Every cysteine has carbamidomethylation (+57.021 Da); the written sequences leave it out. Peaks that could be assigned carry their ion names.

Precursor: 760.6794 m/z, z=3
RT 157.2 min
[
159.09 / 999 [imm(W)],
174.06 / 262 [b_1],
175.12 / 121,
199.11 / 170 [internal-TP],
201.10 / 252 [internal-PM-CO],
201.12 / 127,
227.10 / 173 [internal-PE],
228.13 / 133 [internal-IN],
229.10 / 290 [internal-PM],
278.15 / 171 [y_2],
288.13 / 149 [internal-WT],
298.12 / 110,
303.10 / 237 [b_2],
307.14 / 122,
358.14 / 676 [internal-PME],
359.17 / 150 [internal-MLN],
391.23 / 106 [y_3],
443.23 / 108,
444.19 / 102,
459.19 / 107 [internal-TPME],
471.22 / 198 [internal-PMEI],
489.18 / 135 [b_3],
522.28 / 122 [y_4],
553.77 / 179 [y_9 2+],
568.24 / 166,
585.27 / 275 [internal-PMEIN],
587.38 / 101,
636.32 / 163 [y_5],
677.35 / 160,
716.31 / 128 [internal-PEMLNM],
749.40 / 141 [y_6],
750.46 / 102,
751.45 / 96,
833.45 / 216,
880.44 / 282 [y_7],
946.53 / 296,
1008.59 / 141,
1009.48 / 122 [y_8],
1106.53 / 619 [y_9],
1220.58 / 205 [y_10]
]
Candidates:
1. (ac)-MEWTPMEINPEMLNMLMK	0.99
Calculated monoisotopic mass: 2279.0169 Da
Cleavages seen: 12 of 17
Organism: Sparus aurata
Observed mass: 2279.016 Da
Order not shown by the fragments: T4-I8, M17-K18

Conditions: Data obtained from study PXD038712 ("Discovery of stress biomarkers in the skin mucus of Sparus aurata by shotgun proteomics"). The sample under study is from Sparus aurata. Gilthead seabream were exposed to mild and more intense levels of different stressors (overcrowding, repeated net-handling, hypoxia) in triplicate tanks, with four fish per tank sampled. Skin mucus proteomes were profiled by shotgun proteomics to find minimally invasive stress biomarkers and stress-related pathway changes. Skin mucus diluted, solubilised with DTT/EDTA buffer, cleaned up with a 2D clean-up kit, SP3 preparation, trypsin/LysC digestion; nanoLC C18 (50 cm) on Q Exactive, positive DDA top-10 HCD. Sample details: material: skin mucus; treatment: hypoxia. Enzyme used for proteolysis: trypsin. Mass spectrometer: Q Exactive.